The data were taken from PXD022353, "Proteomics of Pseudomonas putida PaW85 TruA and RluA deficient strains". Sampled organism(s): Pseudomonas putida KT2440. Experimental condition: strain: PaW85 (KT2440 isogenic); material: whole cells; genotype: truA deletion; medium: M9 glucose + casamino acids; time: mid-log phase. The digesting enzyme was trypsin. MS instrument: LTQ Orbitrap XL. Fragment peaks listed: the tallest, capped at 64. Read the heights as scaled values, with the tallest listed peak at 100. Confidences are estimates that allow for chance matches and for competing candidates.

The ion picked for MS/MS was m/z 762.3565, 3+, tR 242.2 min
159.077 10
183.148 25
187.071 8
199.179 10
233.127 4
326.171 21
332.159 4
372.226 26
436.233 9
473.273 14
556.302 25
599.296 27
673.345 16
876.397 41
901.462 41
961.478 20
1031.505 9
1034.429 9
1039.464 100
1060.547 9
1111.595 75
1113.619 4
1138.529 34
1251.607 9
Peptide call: DAQSDVSPYALVYNYYFNR
P(correct): 90%
Mass error: +1.8 ppm; Cleavages seen: 7 of 18; From protein: LPS-assembly protein LptD (lptD, A5VXJ8); Neutral mass: 2284.048 Da
Fragment assignments: y7 = 1039.46, y6 = 876.40, y8 = 1138.53, y4 = 599.30, a2 = 159.08, y3 = 436.23, y9 = 1251.61, b10 = 1034.43, b2 = 187.07, int(PYA) = 332.16
Likely also present: VMGIFLGQDVIPIDLAETPQK [z=3] - y3 = 372.23, y4 = 473.27, y6 = 673.35, y8 = 901.46, b9 = 961.48, b10 = 1060.55, y10 = 1111.60